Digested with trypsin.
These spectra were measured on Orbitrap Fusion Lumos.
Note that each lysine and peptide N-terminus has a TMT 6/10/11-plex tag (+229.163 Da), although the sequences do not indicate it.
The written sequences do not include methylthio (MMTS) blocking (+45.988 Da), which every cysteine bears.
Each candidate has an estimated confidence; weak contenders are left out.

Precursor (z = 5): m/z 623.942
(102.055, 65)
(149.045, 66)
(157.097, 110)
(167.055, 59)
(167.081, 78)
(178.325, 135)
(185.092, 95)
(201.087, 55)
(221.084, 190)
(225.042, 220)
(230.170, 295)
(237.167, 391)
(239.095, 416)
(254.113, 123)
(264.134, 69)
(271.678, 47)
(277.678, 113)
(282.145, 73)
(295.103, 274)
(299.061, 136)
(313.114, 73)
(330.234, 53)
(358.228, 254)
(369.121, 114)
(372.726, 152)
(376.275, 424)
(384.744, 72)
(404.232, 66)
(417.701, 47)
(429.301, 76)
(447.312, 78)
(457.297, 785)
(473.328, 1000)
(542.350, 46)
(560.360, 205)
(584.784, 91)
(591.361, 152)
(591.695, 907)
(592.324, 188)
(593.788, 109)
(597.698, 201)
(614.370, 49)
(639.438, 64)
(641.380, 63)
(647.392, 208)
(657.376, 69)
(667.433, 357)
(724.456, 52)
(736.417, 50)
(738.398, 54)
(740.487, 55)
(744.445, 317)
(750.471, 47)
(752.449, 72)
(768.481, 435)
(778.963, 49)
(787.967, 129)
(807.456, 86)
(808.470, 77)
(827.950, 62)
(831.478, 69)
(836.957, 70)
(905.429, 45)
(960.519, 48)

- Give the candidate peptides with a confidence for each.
  1) QVPLTPS(ph)PKDAPTTLAESPSSPK | 0.99

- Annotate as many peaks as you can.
  m/z 376.275: y1 +K
m/z 473.328: y2 +P
m/z 237.167: y2^2+
m/z 560.360: y3 +S
m/z 647.392: y4 +S
m/z 744.445: y5 +P
m/z 372.726: y5^2+
m/z 831.478: y6 +S
m/z 960.519: y7 +E
m/z 358.228: b1 +Q
m/z 457.297: b2 +V
m/z 667.433: b4 +PL
m/z 768.481: b5 +T
m/z 836.957: b11^2+
m/z 542.350: y3-18
m/z 271.678: y3-18^2+
m/z 750.471: b5-18
m/z 752.449: b10-98^2+
m/z 787.967: b11-98^2+
m/z 827.950: b11-18^2+
m/z 330.234: a1
m/z 429.301: a2
m/z 639.438: a4
m/z 740.487: a5
m/z 157.097: internal SP-28
m/z 167.081: internal SP-18
m/z 185.092: internal SP
m/z 201.087: internal AE
m/z 641.380: internal PKDA
m/z 905.429: internal PS(ph)PKDA
m/z 102.055: immonium E
m/z 230.170: cleaved tag